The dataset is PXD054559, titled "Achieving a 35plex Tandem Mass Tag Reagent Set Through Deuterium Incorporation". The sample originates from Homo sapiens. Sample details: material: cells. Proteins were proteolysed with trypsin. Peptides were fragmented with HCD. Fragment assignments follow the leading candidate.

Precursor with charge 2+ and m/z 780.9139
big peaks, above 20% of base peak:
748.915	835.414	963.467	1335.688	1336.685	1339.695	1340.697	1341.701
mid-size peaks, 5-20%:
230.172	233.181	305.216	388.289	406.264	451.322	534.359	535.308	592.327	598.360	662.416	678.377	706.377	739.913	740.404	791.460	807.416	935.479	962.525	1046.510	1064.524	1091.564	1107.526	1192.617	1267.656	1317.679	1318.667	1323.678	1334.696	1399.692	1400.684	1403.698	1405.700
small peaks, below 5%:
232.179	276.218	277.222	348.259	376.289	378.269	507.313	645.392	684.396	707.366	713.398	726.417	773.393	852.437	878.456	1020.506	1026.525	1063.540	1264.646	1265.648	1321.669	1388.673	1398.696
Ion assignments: 451.322 -> y1+, 598.360 -> y2+, 726.417 -> y3+, 1026.525 -> y6+, 406.264 -> b1+, 535.308 -> b2+, 592.327 -> b3+, 706.377 -> b4+, 835.414 -> b5+, 963.467 -> b6+, 534.359 -> y2-CH4SO+, 662.416 -> y3-CH4SO+, 791.460 -> y4-CH4SO+, 962.525 -> y6-CH4SO+, 1091.564 -> y7-CH4SO+, 1046.510 -> b7-CH4SO+, 378.269 -> a1+, 507.313 -> a2+, 678.377 -> a4+, 807.416 -> a5+, 935.479 -> a6+, 748.915 -> p-CH4SO++, 305.216 -> whole tag
Assignment: (tmtpro)-TEGNEQM(ox)K(tmtpro)
Conf.: near certain, 99%
Modified residues: a TMTpro tag on the N-terminus, oxidation on M7 and a TMTpro tag on K8
Taxon: Homo sapiens
Observed mass: 1559.813 Da
Order taken from the database: none